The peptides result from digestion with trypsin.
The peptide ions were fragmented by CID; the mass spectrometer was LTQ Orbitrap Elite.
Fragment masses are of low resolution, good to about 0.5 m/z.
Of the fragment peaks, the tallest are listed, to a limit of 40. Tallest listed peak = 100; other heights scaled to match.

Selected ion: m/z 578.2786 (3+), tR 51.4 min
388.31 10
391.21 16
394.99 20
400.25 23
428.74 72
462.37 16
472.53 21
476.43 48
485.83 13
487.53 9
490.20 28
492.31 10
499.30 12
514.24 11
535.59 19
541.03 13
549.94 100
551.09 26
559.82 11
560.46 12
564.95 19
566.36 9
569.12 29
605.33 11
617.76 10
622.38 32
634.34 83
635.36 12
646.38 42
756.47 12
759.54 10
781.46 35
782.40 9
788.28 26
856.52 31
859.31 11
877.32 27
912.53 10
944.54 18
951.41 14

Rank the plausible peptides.
GM(ox)DAVDTGNPLM(ox)VPVGK [99%]

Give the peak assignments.
| m/z | ion |
|---|---|
| 400.25 | y4 |
| 499.30 | y5 |
| 646.38 | y6 |
| 759.54 | y7 |
| 856.52 | y8 |
| 428.74 | y8 2+ |
| 485.83 | y9 2+ |
| 514.24 | y10 2+ |
| 564.95 | y11 2+ |
| 622.38 | y12 2+ |
| 391.21 | b4 |
| 490.20 | b5 |
| 605.33 | b6 |
| 877.32 | b9 |
| 617.76 | b12 2+ |
| 859.31 | b9-H2O |

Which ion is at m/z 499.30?
m/z 499.30 is due to y5, that is, the last 5 residues (VPVGK), charge 1+.